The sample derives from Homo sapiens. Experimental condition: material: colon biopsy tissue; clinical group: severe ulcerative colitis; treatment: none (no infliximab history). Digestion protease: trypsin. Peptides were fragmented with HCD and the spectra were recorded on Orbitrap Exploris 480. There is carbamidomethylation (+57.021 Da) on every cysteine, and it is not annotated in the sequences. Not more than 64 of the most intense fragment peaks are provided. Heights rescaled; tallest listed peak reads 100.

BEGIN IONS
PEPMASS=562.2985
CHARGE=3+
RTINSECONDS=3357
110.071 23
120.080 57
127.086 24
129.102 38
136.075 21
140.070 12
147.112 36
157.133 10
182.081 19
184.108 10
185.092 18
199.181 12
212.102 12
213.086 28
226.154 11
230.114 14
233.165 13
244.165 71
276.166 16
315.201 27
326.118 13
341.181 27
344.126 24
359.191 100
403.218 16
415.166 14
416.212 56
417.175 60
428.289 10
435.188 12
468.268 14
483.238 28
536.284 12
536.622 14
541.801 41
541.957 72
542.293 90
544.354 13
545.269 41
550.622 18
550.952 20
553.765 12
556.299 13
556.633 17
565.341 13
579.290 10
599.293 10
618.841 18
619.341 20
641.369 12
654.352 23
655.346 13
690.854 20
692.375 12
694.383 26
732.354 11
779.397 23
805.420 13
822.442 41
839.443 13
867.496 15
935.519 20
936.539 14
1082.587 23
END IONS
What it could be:
  QTMAK[+43.0058]FLQEHLAPK | 0.90
Mods: carbamylation on K5
Calculated mass: 1683.8767 Da
Error: -1.8 ppm
Share of listed intensity explained: 43%
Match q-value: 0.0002
Protein match: Isovaleryl-CoA dehydrogenase, mitochondrial (IVD, P26440)
Residues: 54-67
Taxon: Homo sapiens
Order taken from the database: Q1-T2, M3-K5
Marked peaks:
- imm H, 110.071
- imm F, 120.080
- y1-H2O, 129.102
- y1, 147.112
- b2-H2O, 212.102
- b2-NH3, 213.086
- y2-H2O, 226.154
- b2, 230.114
- y2, 244.165
- y3, 315.201
- b3-NH3, 344.126
- y7-NH3^2, 403.218
- b4-NH3, 415.166
- y4, 428.289
- y8^2, 468.268
- y9^2, 541.801
- precursor-H2O^3, 556.299
- precursor-H2O^3 iso1, 556.633
- y5, 565.341
- y10-NH3^2, 618.841
- y10-NH3^2 iso1, 619.341
- y11-NH3^2, 654.352
- y6, 694.383
- b6-H2O, 732.354
- y7-NH3, 805.420
- y7, 822.442
- y8, 935.519
- y9, 1082.587